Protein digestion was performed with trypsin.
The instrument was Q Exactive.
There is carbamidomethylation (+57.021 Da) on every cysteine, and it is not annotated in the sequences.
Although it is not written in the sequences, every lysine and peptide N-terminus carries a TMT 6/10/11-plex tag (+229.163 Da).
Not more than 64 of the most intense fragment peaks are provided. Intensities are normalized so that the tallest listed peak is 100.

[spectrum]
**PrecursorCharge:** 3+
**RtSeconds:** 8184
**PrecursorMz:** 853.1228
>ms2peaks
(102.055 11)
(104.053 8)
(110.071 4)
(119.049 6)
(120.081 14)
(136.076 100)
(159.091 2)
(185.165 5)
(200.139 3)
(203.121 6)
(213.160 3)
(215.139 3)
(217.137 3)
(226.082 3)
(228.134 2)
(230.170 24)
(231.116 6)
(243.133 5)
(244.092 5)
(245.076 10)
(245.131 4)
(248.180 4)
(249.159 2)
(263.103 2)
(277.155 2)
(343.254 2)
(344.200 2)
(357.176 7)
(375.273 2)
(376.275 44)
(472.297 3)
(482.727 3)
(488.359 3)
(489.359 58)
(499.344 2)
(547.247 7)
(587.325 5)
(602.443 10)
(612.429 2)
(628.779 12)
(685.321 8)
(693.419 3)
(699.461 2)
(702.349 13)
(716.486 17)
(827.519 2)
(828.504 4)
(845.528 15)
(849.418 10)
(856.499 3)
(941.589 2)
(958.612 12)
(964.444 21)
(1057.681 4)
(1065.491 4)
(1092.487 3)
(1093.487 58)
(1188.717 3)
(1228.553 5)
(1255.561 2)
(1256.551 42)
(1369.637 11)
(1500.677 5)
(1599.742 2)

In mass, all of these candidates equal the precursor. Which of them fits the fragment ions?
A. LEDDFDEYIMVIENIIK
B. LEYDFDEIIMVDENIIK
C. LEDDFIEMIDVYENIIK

Choice A, LEDDFDEYIMVIENIIK.

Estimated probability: 99%
Fragment annotation:
102.055,imm(E)
104.053,imm(M)
120.081,imm(F)
136.076,imm(Y)
185.165,internal VI-CO
200.139,internal NI-CO
203.121,internal MV-CO
213.160,internal VI
215.139,internal IE-CO
217.137,internal IM-CO
226.082,internal EN-H2O
228.134,internal NI
230.170,whole tag
231.116,internal MV
243.133,internal IE
244.092,internal EN
245.076,internal ED
245.131,internal IM
249.159,internal YI-CO
263.103,internal DF
277.155,internal YI
343.254,b1
344.200,internal IMV
357.176,internal IEN
376.275,y1
472.297,b2
489.359,y2
587.325,b3
602.443,y3
699.461,y4-NH3
702.349,b4
716.486,y4
827.519,y5-H2O
828.504,y5-NH3
845.528,y5
849.418,b5
941.589,y6-NH3
958.612,y6
964.444,b6
1057.681,y7
1065.491,a7
1093.487,b7
1188.717,y8
1228.553,a8
1256.551,b8
1369.637,b9
1500.677,b10
1599.742,b11